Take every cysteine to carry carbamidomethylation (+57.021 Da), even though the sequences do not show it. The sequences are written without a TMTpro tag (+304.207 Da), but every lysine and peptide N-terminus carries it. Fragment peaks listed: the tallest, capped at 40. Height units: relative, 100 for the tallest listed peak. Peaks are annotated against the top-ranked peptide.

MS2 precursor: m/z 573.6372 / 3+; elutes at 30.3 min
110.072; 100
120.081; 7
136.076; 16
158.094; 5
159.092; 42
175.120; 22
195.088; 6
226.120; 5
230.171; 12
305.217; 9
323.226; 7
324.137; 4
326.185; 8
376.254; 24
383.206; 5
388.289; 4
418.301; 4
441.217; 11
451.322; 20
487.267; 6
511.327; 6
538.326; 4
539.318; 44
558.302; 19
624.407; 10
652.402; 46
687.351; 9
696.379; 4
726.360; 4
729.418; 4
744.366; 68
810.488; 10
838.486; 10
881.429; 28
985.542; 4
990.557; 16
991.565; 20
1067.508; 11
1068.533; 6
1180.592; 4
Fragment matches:
y_1+ +R 175.120
y_5+ 487.267
y_6+ +A 558.302
y_7+ +E 687.351
y_8+ +G 744.366
y_9+ +H 881.429
y_9++ 441.217
y_10+ +W 1067.508
y_11+ +L 1180.592
b_1+ +A 376.254
b_2+ +Y 539.318
b_3+ +L 652.402
b_4+ +W 838.486
y_1-NH3+ 158.094
y_3-NH3+ 326.185
y_4-NH3+ 383.206
y_8-H2O+ 726.360
a_2+ 511.327
a_3+ 624.407
a_4+ 810.488
internal HG 195.088
internal GPA 226.120
imm H 110.072
imm Y 136.076
imm W 159.092
whole tag 305.217
Shortlist:
1. AYLWHGEASGPAR (very strong)
Modifications: only the fixed ones | Monoisotopic mass: 1717.8861 Da | Mass error: +2.1 ppm | Cleavages seen: 9 of 12 | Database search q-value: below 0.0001 | From protein: Receptor-type tyrosine-protein phosphatase N2 (Ptprn2, P80560) | Observed mass: 1717.890 Da | Stretches of unproven order: S9-A12

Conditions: The analysed material came from Mus musculus. Conditions of this sample: material: medial prefrontal cortex. Proteolysis: trypsin. The mass spectrometer was Orbitrap Fusion Lumos.